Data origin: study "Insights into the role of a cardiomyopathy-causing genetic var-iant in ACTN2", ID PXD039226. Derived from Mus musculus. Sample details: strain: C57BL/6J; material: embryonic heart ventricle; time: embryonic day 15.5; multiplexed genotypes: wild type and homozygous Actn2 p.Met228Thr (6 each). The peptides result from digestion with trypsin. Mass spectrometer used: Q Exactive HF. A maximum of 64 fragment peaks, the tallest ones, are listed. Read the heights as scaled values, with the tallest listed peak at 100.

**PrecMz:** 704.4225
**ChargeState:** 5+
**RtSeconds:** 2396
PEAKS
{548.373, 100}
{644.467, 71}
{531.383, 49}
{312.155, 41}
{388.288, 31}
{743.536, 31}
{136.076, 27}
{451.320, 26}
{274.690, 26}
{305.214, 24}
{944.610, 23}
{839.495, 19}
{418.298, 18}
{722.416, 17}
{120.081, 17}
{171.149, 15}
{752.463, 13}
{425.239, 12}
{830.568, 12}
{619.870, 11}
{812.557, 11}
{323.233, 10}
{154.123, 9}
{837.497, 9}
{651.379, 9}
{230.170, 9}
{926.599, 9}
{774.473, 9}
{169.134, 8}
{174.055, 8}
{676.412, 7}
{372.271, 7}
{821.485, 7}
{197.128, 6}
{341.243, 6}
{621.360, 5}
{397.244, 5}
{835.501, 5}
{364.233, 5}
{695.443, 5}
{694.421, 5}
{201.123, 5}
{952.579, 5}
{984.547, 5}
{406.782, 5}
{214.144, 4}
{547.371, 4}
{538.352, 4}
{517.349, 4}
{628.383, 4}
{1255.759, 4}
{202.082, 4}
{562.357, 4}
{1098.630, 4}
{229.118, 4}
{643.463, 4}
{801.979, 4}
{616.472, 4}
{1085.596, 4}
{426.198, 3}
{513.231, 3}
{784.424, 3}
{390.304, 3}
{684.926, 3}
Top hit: (+304.21)-LLIVSNPVDILTYVAW(+31.99)K(+304.21)ISGFPK(+304.21)
Reliability: 0.90
Close rivals: none found
Mods: a TMTpro tag on the N-terminus, dioxidation on W16, a TMTpro tag on K17 and a TMTpro tag on K23 | Matched intensity: 76% | Bonds covered: 15 of 22 | Taxon: Mus musculus
Peaks accounted for: 548.37 (y2), 644.47 (b3), 531.38 (b2), 312.16 (int(PVD)), 743.54 (b4), 136.08 (Y immonium), 451.32 (y1), 274.69 (y2^2), 305.21 (intact tag), 944.61 (b6), 839.50 (y5), 418.30 (b1), 722.42 (int(AW(+31.99)K(+304.21))), 120.08 (F immonium), 752.46 (y4), 425.24 (int(PVDI)), 830.57 (b5), 812.56 (b5-18), 837.50 (y9^2), 651.38 (int(W(+31.99)K(+304.21))), 926.60 (b6-18), 169.13 (int(PV-28)), 821.49 (y5-18), 197.13 (int(PV)), 835.50 (int(AW(+31.99)K(+304.21)I)), 695.44 (y3), 201.12 (int(IS)), 952.58 (y6), 1255.76 (b9), 202.08 (int(SN)), 229.12 (int(DI)), 801.98 (y8^2), 616.47 (a3), 426.20 (int(NPVD)), 390.30 (a1)